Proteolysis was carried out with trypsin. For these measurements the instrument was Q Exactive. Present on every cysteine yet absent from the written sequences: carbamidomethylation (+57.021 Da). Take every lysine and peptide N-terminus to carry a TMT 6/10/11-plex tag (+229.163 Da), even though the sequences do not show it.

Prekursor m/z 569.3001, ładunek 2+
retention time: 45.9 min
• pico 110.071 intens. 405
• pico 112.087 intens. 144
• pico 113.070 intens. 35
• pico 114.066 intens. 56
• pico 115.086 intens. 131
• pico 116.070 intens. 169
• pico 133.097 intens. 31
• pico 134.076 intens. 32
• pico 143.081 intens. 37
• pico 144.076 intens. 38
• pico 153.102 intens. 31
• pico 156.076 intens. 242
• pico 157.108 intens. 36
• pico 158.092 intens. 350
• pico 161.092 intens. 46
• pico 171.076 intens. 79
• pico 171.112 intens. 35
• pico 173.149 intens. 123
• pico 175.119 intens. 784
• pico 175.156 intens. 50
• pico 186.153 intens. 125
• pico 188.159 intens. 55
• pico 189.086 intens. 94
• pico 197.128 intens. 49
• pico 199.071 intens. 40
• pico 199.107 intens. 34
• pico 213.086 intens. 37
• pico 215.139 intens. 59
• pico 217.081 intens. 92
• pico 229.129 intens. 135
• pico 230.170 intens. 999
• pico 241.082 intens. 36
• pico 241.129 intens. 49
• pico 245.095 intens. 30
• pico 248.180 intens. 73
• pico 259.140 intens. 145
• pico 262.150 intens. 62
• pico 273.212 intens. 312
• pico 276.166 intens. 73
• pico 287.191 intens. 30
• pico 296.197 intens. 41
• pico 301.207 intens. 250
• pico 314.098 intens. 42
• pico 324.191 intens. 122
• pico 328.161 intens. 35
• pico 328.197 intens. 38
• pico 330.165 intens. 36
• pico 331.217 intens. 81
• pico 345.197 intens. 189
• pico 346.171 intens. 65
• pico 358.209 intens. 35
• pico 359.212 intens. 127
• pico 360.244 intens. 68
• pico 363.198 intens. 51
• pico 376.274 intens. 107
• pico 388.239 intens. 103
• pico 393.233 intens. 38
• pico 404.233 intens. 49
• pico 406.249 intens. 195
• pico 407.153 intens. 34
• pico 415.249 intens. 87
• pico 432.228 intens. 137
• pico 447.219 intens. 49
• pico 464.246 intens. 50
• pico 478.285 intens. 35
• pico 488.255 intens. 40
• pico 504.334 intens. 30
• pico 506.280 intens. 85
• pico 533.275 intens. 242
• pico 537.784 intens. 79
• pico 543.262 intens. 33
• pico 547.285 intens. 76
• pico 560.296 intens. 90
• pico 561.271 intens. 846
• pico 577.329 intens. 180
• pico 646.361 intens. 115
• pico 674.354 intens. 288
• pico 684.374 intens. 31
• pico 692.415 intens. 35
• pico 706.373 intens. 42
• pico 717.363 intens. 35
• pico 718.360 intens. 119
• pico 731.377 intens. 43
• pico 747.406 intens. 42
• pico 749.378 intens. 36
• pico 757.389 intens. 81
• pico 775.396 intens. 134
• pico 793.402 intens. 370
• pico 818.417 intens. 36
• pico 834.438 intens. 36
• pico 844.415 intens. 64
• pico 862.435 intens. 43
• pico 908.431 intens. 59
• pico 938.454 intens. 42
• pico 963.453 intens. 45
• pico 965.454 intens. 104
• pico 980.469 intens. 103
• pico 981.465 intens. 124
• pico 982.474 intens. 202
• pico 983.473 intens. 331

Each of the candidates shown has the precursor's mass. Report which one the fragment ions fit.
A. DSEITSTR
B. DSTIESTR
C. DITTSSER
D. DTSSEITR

A - DSEITSTR. Series b and y, matched ions: 13 for A, 11 for B, 5 for C and 6 for D.

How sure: 99%
Annotated peaks:
112.087  R-NH3 immonium
157.108  y1-H2O
158.092  y1-NH3
175.119  y1
230.170  cleaved tag
259.140  y2-NH3
276.166  y2
330.165  internal-SEI
345.197  b1
346.171  y3-NH3
363.198  y3
404.233  a2
432.228  b2
447.219  y4-NH3
464.246  y4
533.275  a3
543.262  b3-H2O
560.296  parent-H2O 2+
561.271  b3
577.329  y5
646.361  a4
674.354  b4
706.373  y6
747.406  a5
757.389  b5-H2O
775.396  b5
793.402  y7
834.438  a6
862.435  b6